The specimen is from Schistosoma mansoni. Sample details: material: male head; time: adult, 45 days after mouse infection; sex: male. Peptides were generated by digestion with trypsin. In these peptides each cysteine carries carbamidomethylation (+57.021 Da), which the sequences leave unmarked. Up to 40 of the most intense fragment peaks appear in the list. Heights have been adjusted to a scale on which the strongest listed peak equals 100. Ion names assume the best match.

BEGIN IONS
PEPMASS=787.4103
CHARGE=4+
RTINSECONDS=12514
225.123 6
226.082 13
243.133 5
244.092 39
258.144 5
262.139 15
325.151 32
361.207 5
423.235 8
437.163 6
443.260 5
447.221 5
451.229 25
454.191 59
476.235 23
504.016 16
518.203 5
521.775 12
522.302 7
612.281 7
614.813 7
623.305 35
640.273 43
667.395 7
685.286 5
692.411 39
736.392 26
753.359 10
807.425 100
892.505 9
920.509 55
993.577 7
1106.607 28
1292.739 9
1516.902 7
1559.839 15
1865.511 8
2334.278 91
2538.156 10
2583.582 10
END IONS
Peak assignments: [(225.123, "b(2)-18"), (243.133, "b(2)"), (258.144, "internal SIG"), (423.235, "y(3)"), (522.302, "y(4)"), (692.411, "y(6)"), (993.577, "y(9)"), (1292.739, "y(11)"), (2334.278, "y(20)")]
Suggested sequence: ELETDPQPPIIAHFHEWLTSIGLVFTR (90%)
Formula: C147H220N36O41; Monoisotopic mass: 3145.6237 Da; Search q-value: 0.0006; Species: Schistosoma mansoni; Measured neutral mass: 3145.612 Da